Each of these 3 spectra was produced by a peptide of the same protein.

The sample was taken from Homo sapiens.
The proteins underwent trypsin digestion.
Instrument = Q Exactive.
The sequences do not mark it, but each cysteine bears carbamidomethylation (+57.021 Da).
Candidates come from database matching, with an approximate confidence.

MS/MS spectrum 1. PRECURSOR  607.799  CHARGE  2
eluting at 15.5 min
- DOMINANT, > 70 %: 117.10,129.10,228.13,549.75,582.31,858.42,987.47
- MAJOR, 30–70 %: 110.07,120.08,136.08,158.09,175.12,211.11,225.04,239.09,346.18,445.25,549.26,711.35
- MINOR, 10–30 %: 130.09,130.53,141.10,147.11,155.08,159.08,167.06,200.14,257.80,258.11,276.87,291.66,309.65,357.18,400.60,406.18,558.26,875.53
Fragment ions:
175.12	y1
346.18	y3
445.25	y4
582.31	y5
291.66	y5^2
711.35	y6
858.42	y7
987.47	y8
558.26	y9^2
228.13	b2
357.18	b3
158.09	y1-NH3
549.26	y9-H2O^2
549.75	y9-NH3^2
211.11	b2-NH3
200.14	a2
258.11	int(QE)
110.07	imm H
120.08	imm F
First choice: VQEFEHVNGR, confident, 99%

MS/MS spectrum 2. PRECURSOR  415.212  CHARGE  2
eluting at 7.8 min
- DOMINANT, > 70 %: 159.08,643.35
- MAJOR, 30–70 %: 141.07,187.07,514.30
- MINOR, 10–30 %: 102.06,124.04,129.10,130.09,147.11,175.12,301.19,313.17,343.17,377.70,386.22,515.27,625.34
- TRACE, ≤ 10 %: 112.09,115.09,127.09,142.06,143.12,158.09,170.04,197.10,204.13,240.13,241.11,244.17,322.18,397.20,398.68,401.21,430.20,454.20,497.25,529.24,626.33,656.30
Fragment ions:
147.11	y1
204.13	y2
301.19	y3
514.30	y5
643.35	y6
322.18	y6^2
187.07	b2
529.24	b5
129.10	y1-H2O
625.34	y6-H2O
626.33	y6-NH3
313.17	y6-H2O^2
377.70	y7-H2O^2
159.08	a2
343.17	int(EGR)
102.06	imm E
First choice: GEEGRPGK, confident, 99%

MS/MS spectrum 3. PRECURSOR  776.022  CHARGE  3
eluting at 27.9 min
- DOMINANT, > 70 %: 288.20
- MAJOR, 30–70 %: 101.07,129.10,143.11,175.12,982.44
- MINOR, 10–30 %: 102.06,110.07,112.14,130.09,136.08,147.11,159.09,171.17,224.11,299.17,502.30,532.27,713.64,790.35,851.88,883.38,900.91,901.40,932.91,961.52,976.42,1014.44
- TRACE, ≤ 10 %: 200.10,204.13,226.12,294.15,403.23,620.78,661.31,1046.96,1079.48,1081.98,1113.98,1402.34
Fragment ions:
175.12	y1
403.23	y3
532.27	y4
661.31	y5
790.35	y6
976.42	y8
883.38	y14^2
932.91	y15^2
1014.44	y16^2
1113.98	y18^2
299.17	b3
900.91	y15-CH4SO^2
982.44	y16-CH4SO^2
101.07	imm Q
102.06	imm E
136.08	imm Y
First choice: VAQYVVREEEM[Oxidation]GEEEEVER, confident, 99%

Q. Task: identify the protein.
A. Chromodomain-helicase-DNA-binding protein 4 (CHD4, Q14839).